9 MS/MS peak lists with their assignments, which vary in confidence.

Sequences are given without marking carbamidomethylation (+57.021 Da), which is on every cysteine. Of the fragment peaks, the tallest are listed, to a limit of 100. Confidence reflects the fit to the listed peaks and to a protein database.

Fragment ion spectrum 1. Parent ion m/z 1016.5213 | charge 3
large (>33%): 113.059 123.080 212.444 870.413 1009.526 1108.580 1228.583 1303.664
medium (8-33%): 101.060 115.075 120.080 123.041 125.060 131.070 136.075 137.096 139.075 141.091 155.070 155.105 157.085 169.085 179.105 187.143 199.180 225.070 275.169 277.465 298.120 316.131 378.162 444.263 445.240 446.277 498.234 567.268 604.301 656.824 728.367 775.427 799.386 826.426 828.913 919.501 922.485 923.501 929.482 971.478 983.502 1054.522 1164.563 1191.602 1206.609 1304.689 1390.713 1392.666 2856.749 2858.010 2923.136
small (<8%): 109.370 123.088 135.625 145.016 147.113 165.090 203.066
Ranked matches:
1) ILGEDSSKNVFLSPMSISSALAMVFM[Oxidation]GAK isolated at M+1	55%
2) ILGEDSSKNVFLSPMSISSALAM[Oxidation]VFMGAK isolated at M+1	35%
Same sequence; the site is what is uncertain.
Labelled peaks (top candidate): 120.08 = imm. F; 147.11 = y1; 199.18 = a2; 275.17 = y3; 298.12 = internal SPM-H2O; 316.13 = internal SPM; 445.24 = internal FLSP; 799.39 = y7; 828.91 = y16++; 870.41 = y8; 919.50 = y9-CH4SO; 983.50 = y9; 1054.52 = y10; 1164.56 = y22-NH3++; 1228.58 = y12; 1303.66 = b12; 1390.71 = b13

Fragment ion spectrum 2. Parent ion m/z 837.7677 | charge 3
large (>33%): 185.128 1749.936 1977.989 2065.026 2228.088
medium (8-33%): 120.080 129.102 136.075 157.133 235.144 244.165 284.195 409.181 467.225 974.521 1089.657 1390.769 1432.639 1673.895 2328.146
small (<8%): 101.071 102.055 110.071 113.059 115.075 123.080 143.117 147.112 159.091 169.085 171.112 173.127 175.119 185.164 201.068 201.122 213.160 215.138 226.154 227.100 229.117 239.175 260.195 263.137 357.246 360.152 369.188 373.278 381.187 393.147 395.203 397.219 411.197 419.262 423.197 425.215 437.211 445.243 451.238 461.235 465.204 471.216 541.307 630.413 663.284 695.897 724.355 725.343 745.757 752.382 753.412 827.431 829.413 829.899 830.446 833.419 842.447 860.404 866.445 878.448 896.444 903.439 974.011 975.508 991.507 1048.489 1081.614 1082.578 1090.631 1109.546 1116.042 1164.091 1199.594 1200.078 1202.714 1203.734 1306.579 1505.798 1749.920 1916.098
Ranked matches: no peptide assigned

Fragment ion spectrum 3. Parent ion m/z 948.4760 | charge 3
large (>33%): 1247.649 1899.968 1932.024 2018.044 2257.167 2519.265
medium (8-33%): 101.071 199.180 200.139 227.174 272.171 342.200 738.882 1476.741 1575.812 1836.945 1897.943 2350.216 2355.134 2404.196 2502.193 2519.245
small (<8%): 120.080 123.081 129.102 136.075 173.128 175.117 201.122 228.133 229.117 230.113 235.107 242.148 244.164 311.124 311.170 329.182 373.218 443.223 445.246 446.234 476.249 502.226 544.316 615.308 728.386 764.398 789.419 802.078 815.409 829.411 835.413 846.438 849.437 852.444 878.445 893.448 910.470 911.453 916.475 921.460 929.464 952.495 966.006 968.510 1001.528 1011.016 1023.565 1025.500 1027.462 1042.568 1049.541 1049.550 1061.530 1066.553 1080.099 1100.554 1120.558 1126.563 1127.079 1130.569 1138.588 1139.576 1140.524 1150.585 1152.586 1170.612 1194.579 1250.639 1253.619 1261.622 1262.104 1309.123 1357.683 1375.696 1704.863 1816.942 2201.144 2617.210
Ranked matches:
1) LLDFGS[Phospho]LSNLQVTQPTVGMNFKTPR	85%
2) LLDFGSLS[Phospho]NLQVTQPTVGMNFKTPR	10%
Same sequence; the site is what is uncertain.
Residues whose order the peaks leave open: G5-L7, V17-G18, M19-K22
Labelled peaks (top candidate): 101.07 = imm. Q; 120.08 = imm. F; 173.13 = internal LS-CO; 175.12 = y1; 199.18 = a2; 200.14 = internal NL-CO; 201.12 = internal LS; 227.17 = b2; 228.13 = internal NL; 229.12 = internal LD; 230.11 = internal TQ; 242.15 = internal LQ; 272.17 = y2; 311.17 = internal QVT-H2O; 329.18 = internal QVT; 342.20 = b3; 373.22 = y3; 443.22 = internal SNLQ; 615.31 = b6-H3PO4; 728.39 = b7-H3PO4; 738.88 = y13++; 815.41 = b8-H3PO4; 852.44 = y15++; 893.45 = y7; 929.46 = b9-H3PO4; 966.01 = y17++; 1027.46 = b9; 1042.57 = b10-H3PO4; 1049.55 = y9; 1100.55 = y20-H3PO4++; 1140.52 = b10; 1150.59 = y10; 1170.61 = b11-H3PO4; 1247.65 = y11; 1309.12 = y23++; 1357.68 = y12-H2O; 1375.70 = y12; 1476.74 = y13; 1575.81 = y14; 1816.94 = y16; 2018.04 = y18; 2257.17 = y21-H3PO4; 2355.13 = y21; 2404.20 = y22-H3PO4; 2502.19 = y22; 2519.27 = y23-H3PO4; 2617.21 = y23

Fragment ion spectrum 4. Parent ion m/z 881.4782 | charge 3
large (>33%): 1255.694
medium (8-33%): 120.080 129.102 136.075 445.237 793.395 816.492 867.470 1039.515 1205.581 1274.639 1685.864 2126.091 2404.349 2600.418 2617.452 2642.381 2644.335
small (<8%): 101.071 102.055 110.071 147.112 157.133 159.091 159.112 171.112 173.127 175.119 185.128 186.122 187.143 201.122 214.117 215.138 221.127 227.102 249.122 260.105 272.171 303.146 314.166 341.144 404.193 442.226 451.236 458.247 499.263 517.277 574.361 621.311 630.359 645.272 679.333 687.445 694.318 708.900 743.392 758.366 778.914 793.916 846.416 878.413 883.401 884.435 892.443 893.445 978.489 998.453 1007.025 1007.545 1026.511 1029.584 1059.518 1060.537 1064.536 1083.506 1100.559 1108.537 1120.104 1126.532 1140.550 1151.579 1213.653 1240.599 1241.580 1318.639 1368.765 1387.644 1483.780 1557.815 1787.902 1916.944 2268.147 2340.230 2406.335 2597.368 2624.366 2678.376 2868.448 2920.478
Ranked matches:
1) [Carbamyl]-MKTILSNQTVDIPENVEITLKGR	80%
2) other	20%
Labelled peaks: 101.07 = imm. Q; 102.06 = imm. E; 175.12 = y1; 303.15 = b2; 341.14 = internal PEN; 404.19 = b3; 499.26 = b4-H2O; 517.28 = b4; 574.36 = y5; 630.36 = b5; 687.45 = y6; 816.49 = y7; 978.49 = b17++; 1007.03 = y18++; 1026.51 = b18-NH3++; 1029.58 = y9; 1060.54 = b9; 1120.10 = y20++; 1255.69 = y11; 1274.64 = b11; 1368.77 = y12; 1483.78 = y13; 2126.09 = y19; 2340.23 = y21; 2642.38 = precursor

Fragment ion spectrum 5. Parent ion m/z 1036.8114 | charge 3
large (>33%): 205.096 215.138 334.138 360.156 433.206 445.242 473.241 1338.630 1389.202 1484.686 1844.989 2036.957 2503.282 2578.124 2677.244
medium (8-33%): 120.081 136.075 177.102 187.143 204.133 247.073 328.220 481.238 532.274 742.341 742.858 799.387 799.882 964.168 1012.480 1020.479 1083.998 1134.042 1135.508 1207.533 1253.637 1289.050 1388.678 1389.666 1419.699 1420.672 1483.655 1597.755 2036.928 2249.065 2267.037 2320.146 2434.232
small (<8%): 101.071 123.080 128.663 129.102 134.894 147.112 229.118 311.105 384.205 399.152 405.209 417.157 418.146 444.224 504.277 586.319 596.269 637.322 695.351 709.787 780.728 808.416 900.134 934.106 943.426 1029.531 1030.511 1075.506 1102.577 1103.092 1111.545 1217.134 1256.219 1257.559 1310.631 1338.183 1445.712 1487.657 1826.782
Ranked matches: no confident match

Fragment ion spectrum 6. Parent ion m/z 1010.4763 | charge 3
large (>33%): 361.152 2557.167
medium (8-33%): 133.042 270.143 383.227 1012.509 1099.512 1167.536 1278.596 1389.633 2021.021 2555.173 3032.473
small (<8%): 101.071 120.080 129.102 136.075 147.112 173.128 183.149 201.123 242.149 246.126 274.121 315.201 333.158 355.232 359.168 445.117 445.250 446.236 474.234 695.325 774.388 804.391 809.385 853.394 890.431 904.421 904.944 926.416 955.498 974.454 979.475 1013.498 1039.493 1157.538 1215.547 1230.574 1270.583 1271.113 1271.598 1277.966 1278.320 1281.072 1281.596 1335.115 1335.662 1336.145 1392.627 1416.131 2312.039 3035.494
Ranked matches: none found

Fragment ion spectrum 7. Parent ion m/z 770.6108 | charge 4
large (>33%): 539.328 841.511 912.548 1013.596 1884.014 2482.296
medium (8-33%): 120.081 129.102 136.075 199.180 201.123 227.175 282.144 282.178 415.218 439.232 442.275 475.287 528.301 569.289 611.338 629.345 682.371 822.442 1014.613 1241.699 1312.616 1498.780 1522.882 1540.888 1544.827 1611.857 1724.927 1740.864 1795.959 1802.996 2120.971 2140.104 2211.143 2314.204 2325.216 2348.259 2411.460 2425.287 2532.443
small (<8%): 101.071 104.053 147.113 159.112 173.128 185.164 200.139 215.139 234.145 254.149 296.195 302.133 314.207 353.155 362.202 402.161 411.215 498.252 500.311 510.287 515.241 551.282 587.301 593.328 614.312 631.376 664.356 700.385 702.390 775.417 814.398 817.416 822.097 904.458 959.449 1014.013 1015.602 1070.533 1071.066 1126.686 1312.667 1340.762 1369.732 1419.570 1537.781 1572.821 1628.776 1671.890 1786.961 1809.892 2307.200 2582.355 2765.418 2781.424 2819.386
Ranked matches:
1) SGDAAIVDMVPGK[Crotonyl]PM[Oxidation]CVESFSDYPPLGR	35%
2) other	65%
Labelled peaks: 104.05 = imm. M; 120.08 = imm. F; 136.08 = imm. Y; 402.16 = b5; 442.28 = y4; 515.24 = b6; 539.33 = y5; 614.31 = b7; 702.39 = y6; 817.42 = y7; 959.45 = b10; 2120.97 = y18

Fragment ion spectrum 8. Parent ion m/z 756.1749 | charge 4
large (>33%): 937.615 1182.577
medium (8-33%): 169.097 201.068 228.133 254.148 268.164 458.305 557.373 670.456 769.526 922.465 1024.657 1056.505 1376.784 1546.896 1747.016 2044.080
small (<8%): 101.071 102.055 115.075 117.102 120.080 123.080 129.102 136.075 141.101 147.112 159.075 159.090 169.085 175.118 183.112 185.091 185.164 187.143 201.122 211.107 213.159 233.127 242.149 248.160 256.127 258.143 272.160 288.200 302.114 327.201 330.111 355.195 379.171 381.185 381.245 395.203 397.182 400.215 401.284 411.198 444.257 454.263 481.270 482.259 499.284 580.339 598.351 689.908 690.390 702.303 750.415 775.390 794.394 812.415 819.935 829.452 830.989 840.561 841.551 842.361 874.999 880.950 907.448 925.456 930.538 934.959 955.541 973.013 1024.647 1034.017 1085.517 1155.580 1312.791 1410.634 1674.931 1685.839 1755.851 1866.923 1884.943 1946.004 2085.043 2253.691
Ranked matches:
1) GTIQVVTQGTSLK[Crotonyl]NAGTCLSPAVIVGLLR	70%
2) other	30%
Labelled peaks: 101.07 = imm. Q; 141.10 = internal PA-CO; 159.08 = b2; 169.10 = internal PA; 175.12 = y1; 183.11 = internal VT-H2O; 185.09 = internal SP; 185.16 = internal VI-CO; 201.12 = internal VT; 213.16 = internal VI; 228.13 = internal QV; 242.15 = internal IQ; 254.15 = b3-H2O; 256.13 = internal SPA; 268.16 = internal PAV; 272.16 = b3; 288.20 = y2; 327.20 = internal QVV; 355.20 = internal SPAV; 381.25 = internal PAVI; 400.22 = b4; 401.28 = y3; 458.31 = y4; 481.27 = b5-H2O; 482.26 = b5-NH3; 499.28 = b5; 557.37 = y5; 580.34 = b6-H2O; 598.35 = b6; 670.46 = y6; 769.53 = y7; 840.56 = y8; 937.62 = y9; 1024.65 = y10; 1034.02 = b20-H2O++; 1866.92 = b18-H2O; 1884.94 = b18; 2085.04 = b20

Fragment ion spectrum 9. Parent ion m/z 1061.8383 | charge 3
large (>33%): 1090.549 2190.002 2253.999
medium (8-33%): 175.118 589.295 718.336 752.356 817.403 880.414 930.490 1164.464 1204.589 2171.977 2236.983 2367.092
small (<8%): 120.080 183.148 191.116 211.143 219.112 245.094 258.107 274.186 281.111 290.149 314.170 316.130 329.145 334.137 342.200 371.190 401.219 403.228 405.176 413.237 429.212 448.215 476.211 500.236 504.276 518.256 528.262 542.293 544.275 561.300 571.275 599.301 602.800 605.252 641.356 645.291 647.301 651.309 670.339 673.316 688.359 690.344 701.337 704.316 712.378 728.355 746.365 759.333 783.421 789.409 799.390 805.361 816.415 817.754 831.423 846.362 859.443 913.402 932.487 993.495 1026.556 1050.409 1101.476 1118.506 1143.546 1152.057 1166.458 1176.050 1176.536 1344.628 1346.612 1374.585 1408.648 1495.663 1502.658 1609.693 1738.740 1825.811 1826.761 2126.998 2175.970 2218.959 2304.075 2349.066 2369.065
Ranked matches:
1) AFADALEVIPMALSENSGM[Dioxidation]NPIQTM[Oxidation]TEVR	70%
2) AFADALEVIPM[Dioxidation]ALSENSGMNPIQTM[Oxidation]TEVR	15%
3) other	15%
Same sequence; the site is what is uncertain.
Labelled peaks (top candidate): 120.08 = imm. F; 175.12 = y1; 183.15 = internal IP-CO; 191.12 = a2; 211.14 = internal IP; 219.11 = b2; 258.11 = internal ADA; 274.19 = y2; 290.15 = b3; 314.17 = internal ALE; 334.14 = internal FAD; 342.20 = internal LEV; 371.19 = internal ADAL; 403.23 = y3; 405.18 = b4; 413.24 = internal ALEV; 448.22 = a5; 476.21 = b5; 504.28 = y4; 561.30 = a6; 589.30 = b6; 602.80 = y10++; 651.31 = y5; 688.36 = y6-CH4SO; 690.34 = a7; 704.32 = y12-NH3++; 718.34 = b7; 752.36 = y6; 789.41 = a8; 799.39 = b8-H2O; 816.42 = y7-CH4SO; 817.40 = b8; 880.41 = y7; 930.49 = b9; 993.50 = y8; 1026.56 = y9-CH4SO; 1090.55 = y9; 1118.51 = y20-H2O++; 1204.59 = y10; 2190.00 = y20-CH4SO; 2236.98 = y20-NH3; 2254.00 = y20; 2304.08 = b22; 2349.07 = y21-H2O; 2367.09 = y21

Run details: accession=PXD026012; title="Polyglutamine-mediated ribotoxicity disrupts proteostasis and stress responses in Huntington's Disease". The study's record names Homo sapiens and Mus musculus. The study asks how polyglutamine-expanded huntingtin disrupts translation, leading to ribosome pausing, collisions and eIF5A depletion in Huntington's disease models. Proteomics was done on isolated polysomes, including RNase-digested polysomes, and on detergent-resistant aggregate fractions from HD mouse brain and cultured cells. Proteins were digested with trypsin. The software merged each recognised isotope cluster into one peak at charge 1.